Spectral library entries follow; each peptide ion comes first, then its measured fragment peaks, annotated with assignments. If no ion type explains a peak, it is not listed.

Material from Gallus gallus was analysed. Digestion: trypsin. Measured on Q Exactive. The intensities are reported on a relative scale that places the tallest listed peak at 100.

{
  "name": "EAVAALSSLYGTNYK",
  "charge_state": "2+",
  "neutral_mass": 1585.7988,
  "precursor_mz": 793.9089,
  "m_z": [136.076, 147.113, 282.141, 300.156, 310.175, 353.183, 371.194, 414.235, 424.220, 442.230, 525.262, 582.289, 745.351, 945.462, 1014.485, 1032.501, 1145.587, 1216.611, 1287.657],
  "RelativeIntensity": [39, 38, 36, 39, 16, 36, 23, 13, 42, 23, 19, 45, 52, 44, 12, 100, 62, 38, 35],
  "annotation": ["imm. Y", "y1", "b3-H2O", "b3", "y2", "b4-H2O", "b4", "a5", "y3", "b5", "y4", "y5", "y6", "y8", "y9-H2O", "y9", "y10", "y11", "y12"]
}
Probability: 99%

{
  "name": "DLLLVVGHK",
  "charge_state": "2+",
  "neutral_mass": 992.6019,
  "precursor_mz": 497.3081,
  "m_z": [110.072, 147.113, 201.123, 229.118, 266.159, 284.172, 294.155, 341.194, 342.202, 393.224, 440.262, 539.330, 652.416],
  "RelativeIntensity": [28, 13, 100, 59, 12, 14, 7, 25, 15, 4, 23, 31, 45],
  "annotation": ["imm. H", "y1", "a2", "b2", "y2-H2O", "y2", "int VGH", "y3", "b3", "int VVGH", "y4", "y5", "y6"]
}
Probability: 99%

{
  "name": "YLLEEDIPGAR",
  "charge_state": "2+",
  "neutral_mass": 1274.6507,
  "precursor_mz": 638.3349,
  "m_z": [102.055, 112.087, 136.076, 175.119, 249.160, 277.155, 383.205, 400.230, 487.203, 513.315, 628.342, 739.371, 757.385, 868.418, 886.426, 999.511],
  "RelativeIntensity": [5, 7, 100, 33, 96, 59, 19, 51, 5, 55, 25, 4, 48, 9, 68, 82],
  "annotation": ["imm. E", "imm. R-NH3", "imm. Y", "y1", "a2", "b2", "y4-NH3", "y4", "int LEED", "y5", "y6", "y7-H2O", "y7", "y8-H2O", "y8", "y9"]
}
Probability: 99%

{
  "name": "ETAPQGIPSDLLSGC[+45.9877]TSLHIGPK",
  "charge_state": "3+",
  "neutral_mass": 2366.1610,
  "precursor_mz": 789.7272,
  "m_z": [101.071, 102.053, 110.072, 147.113, 155.080, 169.096, 203.100, 213.087, 226.117, 231.098, 283.139, 354.175, 396.224, 426.751, 501.247, 526.289, 529.759, 551.330, 566.256, 573.276, 613.322, 629.815, 664.415, 669.353, 679.339, 689.354, 697.350, 751.447, 826.909, 835.915, 852.494, 892.457, 996.461, 1001.489, 1033.524, 1058.513, 1109.539, 1127.533, 1145.544, 1258.625, 1670.822],
  "RelativeIntensity": [8, 5, 13, 4, 5, 6, 6, 36, 47, 8, 46, 6, 43, 5, 4, 16, 9, 20, 19, 18, 8, 5, 9, 4, 12, 12, 16, 18, 15, 69, 22, 5, 4, 18, 19, 46, 6, 7, 100, 28, 31],
  "annotation": ["imm. Q", "a1", "imm. H", "y1", "int GP", "int AP", "a2", "b2-H2O", "int PQ", "b2", "int PQG", "int APQG", "int PQGI", "y8 2+", "y9 2+", "int PSDLL", "y10 2+", "y5", "b6-H2O", "y11 2+", "int PSDLLS", "y12 2+", "y6", "a7", "b7-H2O", "y20 3+", "b7", "y7", "y16-H2O 2+", "y16 2+", "y8", "y17 2+", "b10", "y9", "y20 2+", "y10", "b11", "y11-H2O", "y11", "y12", "y16"]
}
Probability: 99%